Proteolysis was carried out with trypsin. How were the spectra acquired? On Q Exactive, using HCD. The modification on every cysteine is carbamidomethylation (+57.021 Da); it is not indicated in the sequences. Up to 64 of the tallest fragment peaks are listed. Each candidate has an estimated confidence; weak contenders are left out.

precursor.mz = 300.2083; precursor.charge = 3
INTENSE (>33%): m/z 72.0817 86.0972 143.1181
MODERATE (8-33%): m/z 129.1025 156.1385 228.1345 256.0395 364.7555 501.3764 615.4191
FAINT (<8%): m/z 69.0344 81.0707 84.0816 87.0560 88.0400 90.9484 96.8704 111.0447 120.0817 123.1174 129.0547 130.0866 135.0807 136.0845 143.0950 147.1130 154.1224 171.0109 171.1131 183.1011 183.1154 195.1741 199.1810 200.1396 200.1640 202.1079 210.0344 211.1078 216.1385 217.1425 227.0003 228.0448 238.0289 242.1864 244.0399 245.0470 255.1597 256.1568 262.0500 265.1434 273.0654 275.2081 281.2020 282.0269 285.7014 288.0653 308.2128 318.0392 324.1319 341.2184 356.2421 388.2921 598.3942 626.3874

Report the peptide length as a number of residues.
8 amino acid residues.

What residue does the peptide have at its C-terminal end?
Lysine (K).

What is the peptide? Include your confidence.
GLLNILKK
Est. probability: 0.99
Competing matches: n/a

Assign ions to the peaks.
ion	m/z
y1	147.1130
y2	275.2081
y3	388.2921
y4	501.3764
y5	615.4191
y5²⁺	308.2128
y6²⁺	364.7555
y7³⁺	281.2020
b2	171.1131
y1-H2O	129.1025
y1-NH3	130.0866
y5-NH3	598.3942
y6-NH3²⁺	356.2421
a2	143.1181
internal-LN-CO	200.1396
internal-LN	228.1345
internal-LK	242.1864
internal-LLN	341.2184
K-NH3 immonium	84.0816
L/I immonium	86.0972
N immonium	87.0560